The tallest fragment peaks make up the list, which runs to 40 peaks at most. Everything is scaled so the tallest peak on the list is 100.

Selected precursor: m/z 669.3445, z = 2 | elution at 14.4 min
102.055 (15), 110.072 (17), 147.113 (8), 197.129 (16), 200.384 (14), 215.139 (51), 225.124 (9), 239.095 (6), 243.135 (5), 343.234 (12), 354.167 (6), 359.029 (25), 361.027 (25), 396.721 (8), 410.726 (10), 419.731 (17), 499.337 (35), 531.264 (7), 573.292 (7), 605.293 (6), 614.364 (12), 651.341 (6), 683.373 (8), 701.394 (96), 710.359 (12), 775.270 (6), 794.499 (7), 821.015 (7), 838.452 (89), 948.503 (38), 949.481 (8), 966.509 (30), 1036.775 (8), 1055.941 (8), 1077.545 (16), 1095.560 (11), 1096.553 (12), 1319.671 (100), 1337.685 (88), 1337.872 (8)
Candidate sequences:
* EIEQHSDRPVK - 99%
Mods: none | Calculated monoisotopic mass: 1336.6735 Da | Precursor mass error: +0.7 ppm | Intensity explained: 68% | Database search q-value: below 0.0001 | Protein: Uncharacterized protein (FUT82_11700, A0A0B7GUJ0) | Stretches of unproven order: E1-I2, P9-V10
Ions assigned:
| m/z | ion |
|---|---|
| 701.394 | y6 |
| 838.452 | y7 |
| 1337.685 | precursor |
| 215.139 | a2 |
| 948.503 | y8-H2O |
| 499.337 | y4 |
| 966.509 | y8 |
| 110.072 | immonium H |
| 419.731 | y7(2+) |
| 1077.545 | y9-H2O |
| 197.129 | internal-PV |
| 102.055 | a1 |
| 343.234 | y3 |
| 614.364 | y5 |
| 1095.560 | y9 |
| 410.726 | y7-H2O(2+) |
| 225.124 | b2-H2O |
| 949.481 | y8-NH3 |
| 147.113 | y1 |
| 354.167 | b3-H2O |
| 243.135 | b2 |

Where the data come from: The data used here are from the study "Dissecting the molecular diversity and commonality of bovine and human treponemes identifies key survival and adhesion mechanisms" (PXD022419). The sample: organism: Treponema phagedenis; material: cell pellet. Proteins were cut into peptides with trypsin. Measured on Q Exactive.